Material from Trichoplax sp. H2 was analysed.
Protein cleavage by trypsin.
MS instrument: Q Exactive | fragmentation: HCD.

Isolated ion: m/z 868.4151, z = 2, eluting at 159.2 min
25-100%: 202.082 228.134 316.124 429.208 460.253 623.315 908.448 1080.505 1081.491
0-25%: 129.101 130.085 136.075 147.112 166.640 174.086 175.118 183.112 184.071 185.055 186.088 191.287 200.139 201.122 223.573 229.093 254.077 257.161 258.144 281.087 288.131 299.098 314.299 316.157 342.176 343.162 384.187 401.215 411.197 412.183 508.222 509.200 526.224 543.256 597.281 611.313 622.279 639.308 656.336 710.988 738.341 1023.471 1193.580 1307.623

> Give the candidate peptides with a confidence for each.
NSNLNIGDGIDYGQQK, probability 0.99

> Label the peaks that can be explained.
b2+ (202.082), y10+ (1080.505), b3+ (316.124), b4+ (429.208), y5+ (623.315), y4+ (460.253), internal NL (228.134), y8+ (908.448), y6+ (738.341), b5-NH3+ (526.224), b5+ (543.256), y12+ (1307.623), y11+ (1193.580), b2-NH3+ (185.055), b3-NH3+ (299.098), b6-NH3+ (639.308), internal NL-CO (200.139), b4-NH3+ (412.183), a4+ (401.215), b6+ (656.336), imm(Y) (136.075), y1-NH3+ (130.085), y2-NH3+ (258.144), internal NLN (342.176), a3+ (288.131), internal IGDG (343.162), internal GQ (186.088), y9+ (1023.471), y1-H2O+ (129.101), a2+ (174.086), b4-H2O+ (411.197), y1+ (147.112), y2-H2O+ (257.161), b2-H2O+ (184.071)

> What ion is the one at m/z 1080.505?
What appears at m/z 1080.505 is y10+, namely the last 10 residues (GDGIDYGQQK), charge 1+.